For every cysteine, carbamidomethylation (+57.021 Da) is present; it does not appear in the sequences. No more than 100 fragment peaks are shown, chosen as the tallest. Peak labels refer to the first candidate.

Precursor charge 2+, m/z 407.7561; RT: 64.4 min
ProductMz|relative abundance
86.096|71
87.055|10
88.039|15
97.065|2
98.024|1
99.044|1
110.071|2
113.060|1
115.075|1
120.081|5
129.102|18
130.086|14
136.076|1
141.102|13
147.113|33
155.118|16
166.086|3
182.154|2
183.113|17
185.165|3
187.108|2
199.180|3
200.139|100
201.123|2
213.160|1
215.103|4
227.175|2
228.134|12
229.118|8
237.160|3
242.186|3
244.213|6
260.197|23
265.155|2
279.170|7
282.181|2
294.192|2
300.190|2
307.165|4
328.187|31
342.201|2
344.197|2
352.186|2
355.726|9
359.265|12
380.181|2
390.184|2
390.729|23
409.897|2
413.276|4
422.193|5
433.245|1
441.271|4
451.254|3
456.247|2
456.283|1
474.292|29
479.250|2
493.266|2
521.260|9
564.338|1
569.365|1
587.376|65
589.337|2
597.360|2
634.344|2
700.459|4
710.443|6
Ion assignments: y1 = 147.113 | y2 = 260.197 | y3 = 359.265 | y4 = 474.292 | y5 = 587.376 | y5^2 = 294.192 | y6 = 700.459 | b2 = 228.134 | b4 = 456.247 | y1-18 = 129.102 | y1-17 = 130.086 | y2-18 = 242.186 | y4-18 = 456.283 | y5-18 = 569.365 | a1 = 87.055 | a2 = 200.139 | int. VI-28 = 185.165 | int. DV-28 = 187.108 | int. IL-28 = 199.180 | int. LD-28 = 201.123 | int. VI = 213.160 | int. DV = 215.103 | int. IL = 227.175 | int. LD = 229.118 | int. LDV = 328.187 | int. ILD = 342.201 | int. ILDV = 441.271 | imm(L/I) = 86.096 | imm(D) = 88.039
Top candidate: NILDVIK
Certainty: toss-up
Other candidates: NLIDVLK, toss-up
I/L variants: identical fragment masses.
Measured neutral mass: 813.498 Da

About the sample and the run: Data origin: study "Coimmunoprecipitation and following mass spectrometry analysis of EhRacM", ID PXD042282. Source organism: Entamoeba histolytica HM-1:IMSS. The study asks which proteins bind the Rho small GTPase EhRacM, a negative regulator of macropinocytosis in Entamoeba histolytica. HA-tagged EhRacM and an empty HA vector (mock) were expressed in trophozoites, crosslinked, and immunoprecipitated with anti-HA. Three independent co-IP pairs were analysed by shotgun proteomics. The sample: strain: HM-1:IMSS; material: trophozoites; genotype: HA-EhRacM overexpression; treatment: DSP crosslinking; medium: BIS medium; extract: anti-HA co-immunoprecipitation eluate. Cleaved with trypsin. Recorded on Orbitrap Fusion Lumos.